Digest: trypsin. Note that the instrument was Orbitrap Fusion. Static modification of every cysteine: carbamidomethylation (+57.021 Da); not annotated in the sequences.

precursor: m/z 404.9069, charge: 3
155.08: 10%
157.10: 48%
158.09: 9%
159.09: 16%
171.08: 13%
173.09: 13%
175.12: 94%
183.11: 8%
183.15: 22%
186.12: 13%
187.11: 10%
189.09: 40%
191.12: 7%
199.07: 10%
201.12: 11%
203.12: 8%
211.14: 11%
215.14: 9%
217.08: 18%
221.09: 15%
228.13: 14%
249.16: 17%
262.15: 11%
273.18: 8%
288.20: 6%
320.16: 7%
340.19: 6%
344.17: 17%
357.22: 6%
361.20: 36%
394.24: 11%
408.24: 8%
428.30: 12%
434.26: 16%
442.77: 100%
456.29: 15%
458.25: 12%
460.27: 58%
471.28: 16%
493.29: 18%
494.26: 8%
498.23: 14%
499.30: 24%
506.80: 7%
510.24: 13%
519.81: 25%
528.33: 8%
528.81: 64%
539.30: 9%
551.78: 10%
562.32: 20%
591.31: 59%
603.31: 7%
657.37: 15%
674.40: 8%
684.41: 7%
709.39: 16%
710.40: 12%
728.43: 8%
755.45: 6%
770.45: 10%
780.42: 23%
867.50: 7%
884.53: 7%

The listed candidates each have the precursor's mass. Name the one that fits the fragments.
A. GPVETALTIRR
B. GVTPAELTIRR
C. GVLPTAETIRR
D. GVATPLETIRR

Option D: GVATPLETIRR. b and y ions with a match: 4 for A, 6 for B, 6 for C and 10 for D.

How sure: 99%
Labelled peaks:
175.12 y1
273.18 y4^2
674.40 y5
394.24 y6^2
884.53 y7
442.77 y7^2
493.29 y8^2
528.81 y9^2
157.10 b2
228.13 b3
158.09 y1-17
528.33 y4-17
657.37 y5-17
770.45 y6-17
867.50 y7-17
434.26 y7-17^2
340.19 PLE internal